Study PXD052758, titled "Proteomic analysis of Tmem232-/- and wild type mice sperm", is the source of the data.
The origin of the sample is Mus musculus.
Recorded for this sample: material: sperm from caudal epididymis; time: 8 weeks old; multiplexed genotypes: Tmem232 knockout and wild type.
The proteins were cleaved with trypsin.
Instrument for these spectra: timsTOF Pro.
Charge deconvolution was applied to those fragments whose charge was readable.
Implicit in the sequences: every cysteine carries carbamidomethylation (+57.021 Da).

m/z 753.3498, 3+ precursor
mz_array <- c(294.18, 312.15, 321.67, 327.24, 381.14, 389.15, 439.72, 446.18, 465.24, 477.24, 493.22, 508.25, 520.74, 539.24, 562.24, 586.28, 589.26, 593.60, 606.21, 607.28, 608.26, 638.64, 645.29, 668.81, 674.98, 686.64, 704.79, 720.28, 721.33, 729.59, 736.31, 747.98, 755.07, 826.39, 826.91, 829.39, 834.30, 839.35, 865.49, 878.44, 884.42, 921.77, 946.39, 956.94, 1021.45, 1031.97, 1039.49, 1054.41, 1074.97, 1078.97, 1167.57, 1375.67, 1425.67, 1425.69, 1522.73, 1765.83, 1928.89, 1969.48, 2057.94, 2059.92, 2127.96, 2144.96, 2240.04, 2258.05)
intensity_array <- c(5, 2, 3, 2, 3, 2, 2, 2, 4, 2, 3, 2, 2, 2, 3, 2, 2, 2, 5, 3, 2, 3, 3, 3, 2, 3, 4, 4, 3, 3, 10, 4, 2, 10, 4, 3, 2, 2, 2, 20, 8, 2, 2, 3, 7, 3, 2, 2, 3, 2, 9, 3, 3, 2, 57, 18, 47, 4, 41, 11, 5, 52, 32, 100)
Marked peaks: y2 at 294.18; b3-H2O at 312.15; internal CLD at 389.15; y7²⁺ at 439.72; a4 at 465.24; b4 at 493.22; b5-H2O at 589.26; b5 at 607.28; y17³⁺ at 686.64; b6 at 736.31; y14²⁺ at 826.39; y7 at 878.44; y8-NH3 at 1021.45; y12 at 1425.69; y13 at 1522.73; y15 at 1765.83; y16 at 1928.89; y17 at 2057.94; y18-NH3 at 2127.96; y18 at 2144.96; prec at 2258.05
Best match: LSEYNEPGTTKCPVCLDFK, probability 99%
Mods: only the fixed ones
Intensity explained: 71%
Bond coverage: 9 of 18
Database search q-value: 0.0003
Protein: Ly6/PLAUR domain containing 10 (Lypd10, Q810N3)
Species: Mus musculus